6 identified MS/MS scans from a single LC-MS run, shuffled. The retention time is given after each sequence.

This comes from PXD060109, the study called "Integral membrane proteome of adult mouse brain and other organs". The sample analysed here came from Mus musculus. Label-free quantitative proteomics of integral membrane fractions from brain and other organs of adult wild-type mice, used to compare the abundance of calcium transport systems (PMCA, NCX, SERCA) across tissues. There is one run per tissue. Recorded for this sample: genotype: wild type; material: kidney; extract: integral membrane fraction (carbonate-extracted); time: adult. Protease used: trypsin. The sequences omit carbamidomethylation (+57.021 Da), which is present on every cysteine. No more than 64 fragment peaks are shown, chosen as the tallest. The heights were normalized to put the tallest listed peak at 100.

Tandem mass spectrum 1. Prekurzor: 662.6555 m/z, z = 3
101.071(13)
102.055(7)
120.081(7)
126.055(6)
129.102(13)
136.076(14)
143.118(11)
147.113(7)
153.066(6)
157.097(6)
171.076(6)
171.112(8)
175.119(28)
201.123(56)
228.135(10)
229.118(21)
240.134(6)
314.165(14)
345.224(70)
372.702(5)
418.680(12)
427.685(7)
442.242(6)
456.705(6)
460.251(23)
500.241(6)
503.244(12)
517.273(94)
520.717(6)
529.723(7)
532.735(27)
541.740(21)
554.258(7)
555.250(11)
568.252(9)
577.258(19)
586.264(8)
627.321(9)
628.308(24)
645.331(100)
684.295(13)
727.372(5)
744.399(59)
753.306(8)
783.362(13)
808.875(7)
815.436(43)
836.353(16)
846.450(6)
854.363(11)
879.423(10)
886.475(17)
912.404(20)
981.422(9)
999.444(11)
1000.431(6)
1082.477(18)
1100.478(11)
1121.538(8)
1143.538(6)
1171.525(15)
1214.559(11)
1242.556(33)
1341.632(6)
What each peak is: y1 +R = 175.12; y3 +GL = 345.22; y4 +N(+0.98) = 460.25; y5 +G = 517.27; y6 +Q = 645.33; y7 +V = 744.40; y7(2+) = 372.70; y8 +A = 815.44; y9 +A = 886.48; y17(2+) = 879.42; b2 +DL = 229.12; b7 = 783.36; b8 +E = 912.40; b8(2+) = 456.71; b9 +S = 999.44; b10 +T = 1100.48; b11 +A = 1171.53; b11(2+) = 586.26; b12 +A = 1242.56; b13 +V = 1341.63; y4-18 = 442.24; y5-17 = 500.24; y6-17 = 628.31; y7-17 = 727.37; b9-18 = 981.42; b10-18 = 1082.48; b10-18(2+) = 541.74; b11-18(2+) = 577.26; a2 = 201.12; a12 = 1214.56; internal AV-28 = 143.12; internal AV = 171.11; internal VQ = 228.14; internal PREGD = 555.25; internal PREGDE = 684.30; immonium Q = 101.07; immonium E = 102.06
Sequence: DLPREGDESTAAVQGN(+0.98)GLR, probability 0.99
Recorded at 64.9 min

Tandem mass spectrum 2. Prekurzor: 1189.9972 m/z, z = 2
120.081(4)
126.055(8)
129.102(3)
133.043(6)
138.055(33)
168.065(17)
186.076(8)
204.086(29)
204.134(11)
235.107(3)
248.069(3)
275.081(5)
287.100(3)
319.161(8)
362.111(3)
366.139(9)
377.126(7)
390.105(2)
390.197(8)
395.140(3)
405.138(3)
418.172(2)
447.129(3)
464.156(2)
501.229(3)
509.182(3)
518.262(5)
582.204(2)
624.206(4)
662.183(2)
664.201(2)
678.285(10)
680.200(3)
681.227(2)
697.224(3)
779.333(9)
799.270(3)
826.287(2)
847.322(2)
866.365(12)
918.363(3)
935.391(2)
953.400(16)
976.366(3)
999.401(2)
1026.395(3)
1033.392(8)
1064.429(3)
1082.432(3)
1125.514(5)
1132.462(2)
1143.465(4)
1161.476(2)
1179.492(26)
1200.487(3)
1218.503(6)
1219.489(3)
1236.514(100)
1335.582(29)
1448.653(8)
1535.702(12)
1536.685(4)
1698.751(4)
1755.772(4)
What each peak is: y2 +GK = 204.13; y3 +D = 319.16; y4 +A = 390.20; y6 +CQ = 678.29; y7 +T = 779.33; y8 +S = 866.37; y9 +S = 953.40; y10 +E = 1082.43; y11 +P = 1179.49; y12 +G = 1236.51; y13 +V = 1335.58; y14 +L = 1448.65; y15 +S = 1535.70; y16 +Y = 1698.75; y17 +G = 1755.77; b2 +FS = 235.11; b3 +C = 395.14; b4 +N = 509.18; b5 +N(+0.98) = 624.21; b6 +G = 681.23; b10 = 1143.47; b11 +G = 1200.49; y1-18 = 129.10; y5-17 = 501.23; y9-18 = 935.39; y10-18 = 1064.43; y11-18 = 1161.48; y12-18 = 1218.50; y12-17 = 1219.49; b3-18 = 377.13; b6-17 = 664.20; b7-18 = 826.29; b9-18 = 1026.40; internal SC = 248.07; internal CN = 275.08; internal NN(+0.98)G = 287.10; internal SCN = 362.11; internal CNN(+0.98) = 390.11; internal CNN(+0.98)G = 447.13; immonium F = 120.08; immonium C(cam) = 133.04
Sequence: FSCNN(+0.98)GYSLVGPESSTCQADGK, probability 0.95
Recorded at 81.7 min

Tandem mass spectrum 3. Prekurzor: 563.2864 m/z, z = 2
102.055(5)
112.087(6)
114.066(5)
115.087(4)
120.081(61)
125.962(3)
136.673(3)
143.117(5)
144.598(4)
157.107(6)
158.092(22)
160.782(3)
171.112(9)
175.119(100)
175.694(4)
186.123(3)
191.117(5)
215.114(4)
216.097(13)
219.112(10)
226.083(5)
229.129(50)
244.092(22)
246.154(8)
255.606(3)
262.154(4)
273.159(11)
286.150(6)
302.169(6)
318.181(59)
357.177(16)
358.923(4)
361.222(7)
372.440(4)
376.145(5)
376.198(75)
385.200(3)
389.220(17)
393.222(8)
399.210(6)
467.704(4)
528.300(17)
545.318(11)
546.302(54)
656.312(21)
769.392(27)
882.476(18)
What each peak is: y1 +R = 175.12; y2 +S = 262.15; y3 +H = 399.21; y5 +QE = 656.31; y6 +L = 769.39; y6(2+) = 385.20; y7 +L = 882.48; b2 +NE = 244.09; b3 +L = 357.18; y1-18 = 157.11; y1-17 = 158.09; y6-18(2+) = 376.20; b2-18 = 226.08; a2 = 216.10; immonium E = 102.06; immonium R-17 = 112.09
Sequence: NELLQEHSR, probability 0.99
Recorded at 51.0 min

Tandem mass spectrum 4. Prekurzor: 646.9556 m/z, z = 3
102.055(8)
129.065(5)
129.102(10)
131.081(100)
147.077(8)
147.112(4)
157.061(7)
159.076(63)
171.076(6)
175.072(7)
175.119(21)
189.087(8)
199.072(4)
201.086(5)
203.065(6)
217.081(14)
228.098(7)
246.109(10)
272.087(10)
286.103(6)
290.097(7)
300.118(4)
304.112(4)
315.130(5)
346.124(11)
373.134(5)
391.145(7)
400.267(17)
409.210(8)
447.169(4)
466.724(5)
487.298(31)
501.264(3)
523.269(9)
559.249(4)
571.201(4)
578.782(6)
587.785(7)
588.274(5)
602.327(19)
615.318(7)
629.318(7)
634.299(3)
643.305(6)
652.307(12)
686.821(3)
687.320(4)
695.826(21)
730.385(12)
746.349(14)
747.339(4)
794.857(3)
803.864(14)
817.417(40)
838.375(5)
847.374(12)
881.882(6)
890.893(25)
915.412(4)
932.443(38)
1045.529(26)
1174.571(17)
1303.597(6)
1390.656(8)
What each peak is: y1 +R = 175.12; y3 +PK = 400.27; y4 +S = 487.30; y5 +D = 602.33; y6 +Q = 730.39; y7 +S = 817.42; y7(2+) = 409.21; y8 +N(+0.98) = 932.44; y8(2+) = 466.72; y9 +L = 1045.53; y9(2+) = 523.27; y10 +E = 1174.57; y10(2+) = 587.79; y11(2+) +E = 652.31; y12 +S = 1390.66; y12(2+) = 695.83; y13(2+) +T = 746.35; y14(2+) +D = 803.86; y15(2+) +S = 847.37; y16(2+) +S = 890.89; b2 +SA = 159.08; b3 +S = 246.11; y8-17 = 915.41; y10-18(2+) = 578.78; y11-18(2+) = 643.31; y12-18(2+) = 686.82; y12-17(2+) = 687.32; y14-18(2+) = 794.86; y15-18(2+) = 838.38; y16-18(2+) = 881.88; b3-18 = 228.10; b4-18 = 315.13; a2 = 131.08; internal SS-28 = 147.08; internal SS-18 = 157.06; internal TS-18 = 171.08; internal SS = 175.07; internal TS = 189.09; internal DT-18 = 199.07; internal SD = 203.07; internal DT = 217.08; internal SSD-18 = 272.09; internal SDT-18 = 286.10; internal SSD = 290.10; internal DSP = 300.12; internal SDT = 304.11; internal SEE = 346.12; internal SSDT = 391.15; internal TSEE = 447.17; immonium E = 102.06
Sequence: SASSDTSEELN(+0.98)SQDSPKR, probability 0.99
Recorded at 39.7 min

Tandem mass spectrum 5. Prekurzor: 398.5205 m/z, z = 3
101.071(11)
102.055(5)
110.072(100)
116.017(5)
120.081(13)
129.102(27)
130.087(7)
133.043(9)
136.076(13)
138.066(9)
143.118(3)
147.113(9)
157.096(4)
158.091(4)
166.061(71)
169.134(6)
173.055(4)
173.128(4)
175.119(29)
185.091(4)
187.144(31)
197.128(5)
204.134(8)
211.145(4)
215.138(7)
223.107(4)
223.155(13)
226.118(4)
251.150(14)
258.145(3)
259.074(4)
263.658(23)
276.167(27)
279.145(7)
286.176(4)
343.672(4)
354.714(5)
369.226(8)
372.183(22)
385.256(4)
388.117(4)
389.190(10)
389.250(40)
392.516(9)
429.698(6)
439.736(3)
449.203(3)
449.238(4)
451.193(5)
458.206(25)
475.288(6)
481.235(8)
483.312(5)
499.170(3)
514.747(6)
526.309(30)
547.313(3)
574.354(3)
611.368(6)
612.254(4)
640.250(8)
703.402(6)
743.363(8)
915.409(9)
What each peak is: y1 +R = 175.12; y2 +T = 276.17; y3 +L = 389.25; y4 +H = 526.31; y4(2+) = 263.66; y5(2+) +C = 343.67; y6 +G = 743.36; y6(2+) = 372.18; y7(2+) +D = 429.70; y8 +G = 915.41; y8(2+) = 458.21; y9(2+) +I = 514.75; b1 +(+27.99)-H = 166.06; b2 +I = 279.15; b4 +GD = 451.19; y1-17 = 158.09; y8-18(2+) = 449.20; a1 = 138.07; a2 = 251.15; parent-18(3+) = 392.52; internal GD = 173.06; internal LT-28 = 187.14; internal LT-18 = 197.13; internal LT = 215.14; immonium H = 110.07; immonium C(cam) = 133.04
Sequence: (+27.99)-HIGDGCHLTR, probability 0.90
Recorded at 43.3 min

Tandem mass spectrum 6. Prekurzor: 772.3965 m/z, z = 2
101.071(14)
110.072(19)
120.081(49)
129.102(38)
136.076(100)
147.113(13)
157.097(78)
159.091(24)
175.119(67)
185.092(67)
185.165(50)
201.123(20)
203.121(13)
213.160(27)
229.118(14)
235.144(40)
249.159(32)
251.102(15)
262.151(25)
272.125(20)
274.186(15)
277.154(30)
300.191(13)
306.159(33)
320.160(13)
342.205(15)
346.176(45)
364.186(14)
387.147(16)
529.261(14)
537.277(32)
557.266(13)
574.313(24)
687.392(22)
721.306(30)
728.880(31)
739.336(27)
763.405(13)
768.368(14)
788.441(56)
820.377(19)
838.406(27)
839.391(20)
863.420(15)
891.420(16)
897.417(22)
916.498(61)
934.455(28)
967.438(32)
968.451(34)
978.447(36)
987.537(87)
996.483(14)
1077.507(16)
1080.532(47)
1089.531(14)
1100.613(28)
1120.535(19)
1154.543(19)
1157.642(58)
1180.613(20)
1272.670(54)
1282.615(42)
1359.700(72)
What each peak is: y1 +R = 175.12; y2 +V = 274.19; y4 +NW = 574.31; y5 +L = 687.39; y6 +T = 788.44; y7 +Q = 916.50; y8 +A = 987.54; y9 +L = 1100.61; y10 +G = 1157.64; y11 +N(+0.98) = 1272.67; y12 +S = 1359.70; y13(2+) +P = 728.88; b2 +SP = 185.09; b3 +S = 272.13; b4 +N(+0.98) = 387.15; b9-18 = 839.39; a2 = 157.10; immonium Q = 101.07; immonium W = 159.09
Sequence: SPSN(+0.98)GLAQTLNWVR, probability 0.99
Recorded at 115.1 min